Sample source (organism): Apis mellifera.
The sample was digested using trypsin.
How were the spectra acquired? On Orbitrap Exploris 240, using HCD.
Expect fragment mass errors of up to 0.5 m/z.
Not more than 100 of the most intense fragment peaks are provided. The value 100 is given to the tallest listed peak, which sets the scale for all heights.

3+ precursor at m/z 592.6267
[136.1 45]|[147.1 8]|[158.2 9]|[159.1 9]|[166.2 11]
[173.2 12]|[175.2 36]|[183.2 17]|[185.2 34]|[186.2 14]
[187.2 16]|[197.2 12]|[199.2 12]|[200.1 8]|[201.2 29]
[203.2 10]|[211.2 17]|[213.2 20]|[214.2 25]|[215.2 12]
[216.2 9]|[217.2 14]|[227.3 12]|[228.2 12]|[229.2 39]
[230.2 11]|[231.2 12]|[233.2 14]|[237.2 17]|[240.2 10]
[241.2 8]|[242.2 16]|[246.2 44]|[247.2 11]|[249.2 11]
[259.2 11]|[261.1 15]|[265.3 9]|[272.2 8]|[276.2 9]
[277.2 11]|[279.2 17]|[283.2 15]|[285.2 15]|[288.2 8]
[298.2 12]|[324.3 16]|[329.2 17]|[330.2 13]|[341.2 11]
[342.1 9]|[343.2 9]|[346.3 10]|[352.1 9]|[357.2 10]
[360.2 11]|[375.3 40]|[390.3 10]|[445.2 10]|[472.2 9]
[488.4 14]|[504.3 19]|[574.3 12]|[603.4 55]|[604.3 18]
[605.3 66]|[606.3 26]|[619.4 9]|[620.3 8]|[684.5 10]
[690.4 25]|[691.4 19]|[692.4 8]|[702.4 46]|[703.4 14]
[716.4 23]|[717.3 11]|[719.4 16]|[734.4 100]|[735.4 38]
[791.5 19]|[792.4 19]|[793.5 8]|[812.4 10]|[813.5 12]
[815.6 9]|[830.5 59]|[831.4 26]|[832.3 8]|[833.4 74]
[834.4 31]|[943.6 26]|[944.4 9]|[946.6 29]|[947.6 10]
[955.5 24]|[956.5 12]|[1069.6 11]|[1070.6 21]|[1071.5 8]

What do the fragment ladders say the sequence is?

The precursor's neutral mass is 1774.858 Da, given m/z 592.6267 and charge 3+.

y-ion series, C-terminus onward, starting at 19.018 (water plus a proton):
y1 175.2: +156.2 = R
y2 246.2: +71.0 = A
y3 375.3: +129.1 = E
y4 504.3: +129.0 = E
y5 605.3: +101.0 = T
y6 734.4: +129.1 = E
y7 833.4: +99.0 = V
y8 946.6: +113.2 = L/I
Spacing between the final y ion and MH+: 829.3 = residues not identified by this step

b series from the N-terminal end, starting value H+ (1.007):
b 488.4: +487.4 = residues not identified by this step
b 603.4: +115.0 = D
b 702.4: +99.0 = V
b 830.5: +128.1 = K/Q
b 943.6: +113.1 = L/I

Putting the steps together: (487.4 Da)DV(K/Q)LVETEEAR. This is not a full sequence. L = Leu or Ile.

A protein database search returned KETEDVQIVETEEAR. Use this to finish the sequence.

487.4: KETE, 487.228 by calculation
The peptide's calculated mass is 1774.858 Da.

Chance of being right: 0.99
Fragment ions: {"734.4": "y6", "833.4": "y7", "605.3": "y5", "830.5": "b7", "603.4": "b5", "702.4": "b6", "246.2": "y2", "375.3": "y3", "229.2": "y2-NH3", "735.4": "y6 13C", "175.2": "y1", "834.4": "y7 13C", "946.6": "y8", "943.6": "b8", "606.3": "y5 13C", "831.4": "b7 13C", "716.4": "y6-H2O", "504.3": "y4", "604.3": "b5 13C", "703.4": "b6 13C", "488.4": "b4", "228.2": "y2-H2O", "717.3": "y6-H2O 13C", "240.2": "b2-H2O", "947.6": "y8 13C", "944.4": "b8 13C", "472.2": "b8^2", "158.2": "y1-NH3"}